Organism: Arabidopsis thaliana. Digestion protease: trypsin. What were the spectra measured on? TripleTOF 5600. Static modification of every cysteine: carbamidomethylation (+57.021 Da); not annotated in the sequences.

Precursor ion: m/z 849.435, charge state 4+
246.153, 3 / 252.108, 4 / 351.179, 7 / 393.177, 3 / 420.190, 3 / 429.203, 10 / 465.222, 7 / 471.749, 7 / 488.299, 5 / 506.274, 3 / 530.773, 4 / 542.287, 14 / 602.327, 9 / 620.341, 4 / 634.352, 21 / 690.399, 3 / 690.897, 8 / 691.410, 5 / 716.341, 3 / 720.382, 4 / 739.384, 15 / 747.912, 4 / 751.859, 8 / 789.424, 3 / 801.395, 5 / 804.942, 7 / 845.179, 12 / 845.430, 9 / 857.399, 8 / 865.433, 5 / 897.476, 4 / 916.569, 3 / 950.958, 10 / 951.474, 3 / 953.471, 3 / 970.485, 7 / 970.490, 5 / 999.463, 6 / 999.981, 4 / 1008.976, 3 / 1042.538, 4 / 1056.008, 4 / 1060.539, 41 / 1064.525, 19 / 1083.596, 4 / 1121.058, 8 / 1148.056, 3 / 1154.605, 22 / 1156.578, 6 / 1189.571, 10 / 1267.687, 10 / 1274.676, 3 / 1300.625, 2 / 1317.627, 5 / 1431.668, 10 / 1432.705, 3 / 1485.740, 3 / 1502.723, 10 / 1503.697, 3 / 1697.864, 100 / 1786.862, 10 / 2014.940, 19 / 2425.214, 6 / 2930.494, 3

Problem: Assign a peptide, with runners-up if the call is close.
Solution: VNHNPGTHILALLNNGGAVANQEPSHHNEIAR
Reliability: confident

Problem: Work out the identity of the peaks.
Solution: 246.153 y2; 252.108 internal NH; 351.179 b3; 429.203 b8(2+); 465.222 b4; 506.274 internal PGTHI; 530.773 y9(2+); 542.287 b10(2+); 602.327 y5; 634.352 b12(2+); 690.897 b13(2+); 716.341 y12(2+); 739.384 y6; 747.912 b14(2+); 751.859 y13(2+); 801.395 y14(2+); 804.942 b15(2+); 845.179 precursor-NH3(4+); 845.430 precursor-NH3(4+) 13C; 857.399 b8; 865.433 y16(2+); 897.476 b18(2+); 950.958 y18(2+); 953.471 b9-NH3; 970.485 b9; 999.463 y19-NH3(2+); 1056.008 y20-NH3(2+); 1060.539 y9; 1064.525 y20(2+); 1121.058 y21(2+); 1148.056 y22-NH3(2+); 1154.605 b11; 1156.578 y22(2+); 1189.571 y10; 1267.687 b12; 1300.625 y11-NH3; 1317.627 y11; 1431.668 y12; 1502.723 y13; 1697.864 precursor(2+); 1786.862 y17; 2014.940 y19; 2425.214 y23; 2930.494 y28

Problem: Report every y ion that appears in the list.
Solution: y2, y5, y6, y9, y10, y11, y12, y13, y14, y16, y17, y18, y19, y20, y21, y22, y23 and y28.

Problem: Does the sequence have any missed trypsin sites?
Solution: Zero.

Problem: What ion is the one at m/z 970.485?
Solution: The peak at m/z 970.485 belongs to b9, i.e. the first 9 residues (VNHNPGTHI), charge 1+.